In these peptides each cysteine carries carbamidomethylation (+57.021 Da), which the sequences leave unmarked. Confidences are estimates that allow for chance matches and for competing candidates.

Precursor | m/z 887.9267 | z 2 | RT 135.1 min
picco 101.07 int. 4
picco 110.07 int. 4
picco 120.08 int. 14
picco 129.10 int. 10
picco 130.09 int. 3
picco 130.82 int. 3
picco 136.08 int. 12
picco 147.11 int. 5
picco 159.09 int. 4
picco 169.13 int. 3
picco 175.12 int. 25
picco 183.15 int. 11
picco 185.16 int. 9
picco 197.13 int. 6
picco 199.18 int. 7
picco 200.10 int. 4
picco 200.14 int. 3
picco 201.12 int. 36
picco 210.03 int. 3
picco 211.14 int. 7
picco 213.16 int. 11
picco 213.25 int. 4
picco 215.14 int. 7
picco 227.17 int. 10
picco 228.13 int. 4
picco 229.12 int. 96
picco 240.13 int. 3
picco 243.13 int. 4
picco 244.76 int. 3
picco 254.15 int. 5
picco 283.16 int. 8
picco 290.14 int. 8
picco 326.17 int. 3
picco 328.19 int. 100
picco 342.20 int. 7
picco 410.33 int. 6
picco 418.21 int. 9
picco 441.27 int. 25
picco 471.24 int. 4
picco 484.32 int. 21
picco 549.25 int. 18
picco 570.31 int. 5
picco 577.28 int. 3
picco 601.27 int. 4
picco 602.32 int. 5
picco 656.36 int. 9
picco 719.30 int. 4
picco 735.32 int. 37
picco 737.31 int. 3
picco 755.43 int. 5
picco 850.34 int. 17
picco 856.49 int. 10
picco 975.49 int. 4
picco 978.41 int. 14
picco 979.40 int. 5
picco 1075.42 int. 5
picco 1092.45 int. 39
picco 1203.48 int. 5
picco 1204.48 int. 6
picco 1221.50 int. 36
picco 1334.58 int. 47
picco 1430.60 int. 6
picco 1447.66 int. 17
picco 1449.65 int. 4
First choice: DLVILENQDWMQDR (very strong)
Modifications: none
Chemical formula: C76H119N21O26S
Monoisotopic mass: 1773.8356 Da
Precursor mass error: +1.8 ppm
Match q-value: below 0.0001
Neutral mass: 1773.839 Da
Order not fixed by the main ion series: D1-L2
Marked peaks:
Imm-Q 101.07
Imm-W 159.09
y1 175.12
internal-LV-CO 185.16
internal-IL-CO 199.18
a2 201.12
internal-LV 213.16
internal-LE-CO 215.14
internal-IL 227.17
b2 229.12
internal-LE 243.13
y2 290.14
b3 328.19
y3 418.21
b4 441.27
y4 549.25
y5 735.32
y6 850.34
y7 978.41
y8-NH3 1075.42
y8 1092.45
y9-H2O 1203.48
y9-NH3 1204.48
y9 1221.50
y10 1334.58
y11 1447.66

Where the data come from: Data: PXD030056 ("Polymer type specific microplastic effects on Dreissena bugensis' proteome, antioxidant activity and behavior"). Sampled organism(s): Dreissena rostriformis bugensis. Sample conditions: material: digestive gland. Digestion of the proteins employed trypsin. Instrument = Q Exactive HF-X.